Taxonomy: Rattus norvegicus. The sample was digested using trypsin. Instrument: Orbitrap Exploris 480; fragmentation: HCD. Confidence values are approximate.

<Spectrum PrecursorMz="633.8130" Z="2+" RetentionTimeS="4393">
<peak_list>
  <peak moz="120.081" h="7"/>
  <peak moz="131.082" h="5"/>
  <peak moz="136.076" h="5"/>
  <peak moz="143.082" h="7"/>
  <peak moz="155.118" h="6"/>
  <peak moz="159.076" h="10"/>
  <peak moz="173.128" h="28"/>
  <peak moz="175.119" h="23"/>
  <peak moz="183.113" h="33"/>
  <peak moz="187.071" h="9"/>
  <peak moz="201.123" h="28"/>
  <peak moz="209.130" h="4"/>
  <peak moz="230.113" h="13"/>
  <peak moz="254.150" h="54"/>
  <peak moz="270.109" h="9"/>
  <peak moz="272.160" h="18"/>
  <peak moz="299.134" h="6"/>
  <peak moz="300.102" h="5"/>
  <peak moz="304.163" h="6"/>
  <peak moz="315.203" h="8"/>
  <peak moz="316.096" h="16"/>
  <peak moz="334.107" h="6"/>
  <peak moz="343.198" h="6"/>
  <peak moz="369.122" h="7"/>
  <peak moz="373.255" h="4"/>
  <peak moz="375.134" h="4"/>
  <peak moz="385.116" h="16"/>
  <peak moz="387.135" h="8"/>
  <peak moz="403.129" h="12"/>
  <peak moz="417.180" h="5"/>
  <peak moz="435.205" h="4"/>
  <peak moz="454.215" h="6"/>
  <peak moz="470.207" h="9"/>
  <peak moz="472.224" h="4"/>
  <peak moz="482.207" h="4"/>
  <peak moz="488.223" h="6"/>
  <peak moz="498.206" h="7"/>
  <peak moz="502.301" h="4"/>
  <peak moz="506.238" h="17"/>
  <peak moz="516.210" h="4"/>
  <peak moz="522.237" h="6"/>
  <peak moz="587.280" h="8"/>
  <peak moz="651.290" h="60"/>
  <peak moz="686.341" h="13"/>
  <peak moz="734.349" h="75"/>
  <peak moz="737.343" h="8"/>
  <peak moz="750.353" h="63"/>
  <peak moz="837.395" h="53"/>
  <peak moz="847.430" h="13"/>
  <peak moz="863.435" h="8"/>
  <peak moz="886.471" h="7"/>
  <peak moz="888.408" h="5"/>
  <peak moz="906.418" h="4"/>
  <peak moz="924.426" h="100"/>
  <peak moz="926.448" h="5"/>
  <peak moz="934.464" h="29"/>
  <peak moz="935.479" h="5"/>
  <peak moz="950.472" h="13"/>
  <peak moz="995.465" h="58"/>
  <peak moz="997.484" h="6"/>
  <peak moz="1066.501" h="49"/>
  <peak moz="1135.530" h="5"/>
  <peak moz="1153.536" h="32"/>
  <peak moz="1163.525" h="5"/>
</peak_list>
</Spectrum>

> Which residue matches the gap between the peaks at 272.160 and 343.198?
A difference of 71.038 is observed; it matches alanine (A), residue mass 71.037.

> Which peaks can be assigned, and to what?
175.12 y1, 373.26 y3, 502.30 y4, 651.29 y5, 837.40 y7, 924.43 y8, 995.47 y9, 1066.50 y10, 1153.54 y11, 201.12 b2, 272.16 b3, 343.20 b4, 906.42 y8-H2O, 1135.53 y11-H2O, 183.11 b2-H2O, 254.15 b3-H2O, 173.13 a2, 315.20 a4, 131.08 int(SA-CO), 143.08 int(AA), 159.08 int(SA), 230.11 int(SAA)

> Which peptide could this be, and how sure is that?
LSAASSVC[+45.9877]EVVR
Confidence in the match: firm, 99%

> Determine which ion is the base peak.
Peak m/z 924.426 -> y8: the last 8 residues (SSVCEVVR), charge 1+.

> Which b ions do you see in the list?
b2, b3 and b4.

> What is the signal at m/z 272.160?
The m/z 272.160 peak is b3, meaning the first 3 residues (LSA), charge 1+.